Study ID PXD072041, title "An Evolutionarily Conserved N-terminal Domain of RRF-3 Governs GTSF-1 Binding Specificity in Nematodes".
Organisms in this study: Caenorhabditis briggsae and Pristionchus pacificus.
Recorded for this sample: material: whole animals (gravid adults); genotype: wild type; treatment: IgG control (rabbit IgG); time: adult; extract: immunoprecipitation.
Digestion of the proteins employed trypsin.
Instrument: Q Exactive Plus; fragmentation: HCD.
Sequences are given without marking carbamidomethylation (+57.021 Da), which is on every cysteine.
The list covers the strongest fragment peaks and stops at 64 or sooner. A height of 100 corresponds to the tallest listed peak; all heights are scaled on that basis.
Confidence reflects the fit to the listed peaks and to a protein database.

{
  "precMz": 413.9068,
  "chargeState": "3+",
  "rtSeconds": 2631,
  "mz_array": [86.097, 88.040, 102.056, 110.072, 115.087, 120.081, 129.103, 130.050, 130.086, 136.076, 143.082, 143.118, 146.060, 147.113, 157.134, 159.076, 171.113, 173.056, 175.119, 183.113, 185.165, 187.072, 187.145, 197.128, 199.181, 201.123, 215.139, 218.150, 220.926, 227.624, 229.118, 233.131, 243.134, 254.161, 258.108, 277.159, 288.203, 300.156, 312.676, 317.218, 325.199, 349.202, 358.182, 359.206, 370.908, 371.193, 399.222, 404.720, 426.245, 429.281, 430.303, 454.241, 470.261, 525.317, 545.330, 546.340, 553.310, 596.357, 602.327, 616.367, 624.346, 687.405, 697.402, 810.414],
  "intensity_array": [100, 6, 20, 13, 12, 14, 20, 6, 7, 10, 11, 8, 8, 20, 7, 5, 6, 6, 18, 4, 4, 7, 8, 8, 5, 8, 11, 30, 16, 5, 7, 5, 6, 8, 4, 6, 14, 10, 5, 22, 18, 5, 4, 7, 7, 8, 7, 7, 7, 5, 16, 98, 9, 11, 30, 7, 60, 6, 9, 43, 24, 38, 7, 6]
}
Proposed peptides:
1. RPAEVAADIVAK (99%)
Formula: C54H94N16O17 | Source protein: Probable arginine--tRNA ligase, cytoplasmic (WBGene00109464, A0A454XR76) | Location: 236-247 | Taxon: Pristionchus pacificus
Ion assignments: 86.10 L/I immonium | 88.04 D immonium | 102.06 E immonium | 115.09 int. AA-CO | 129.10 y1-H2O | 130.09 y1-NH3 | 143.08 int. AA | 143.12 int. VA-CO | 147.11 y1 | 159.08 int. AD-CO | 171.11 int. VA | 187.07 int. AD | 201.12 y2-NH3 | 218.15 y2 | 227.62 b4^2 | 229.12 int. EV | 254.16 b2 | 258.11 int. AAD | 277.16 b5^2 | 300.16 int. AEV | 312.68 b6^2 | 317.22 y3 | 325.20 b3 | 371.19 int. AEVA | 399.22 int. ADIV | 426.25 a4 | 430.30 y4 | 454.24 b4 | 525.32 a5 | 545.33 y5 | 553.31 b5 | 616.37 y6 | 624.35 b6 | 687.41 y7 | 810.41 b8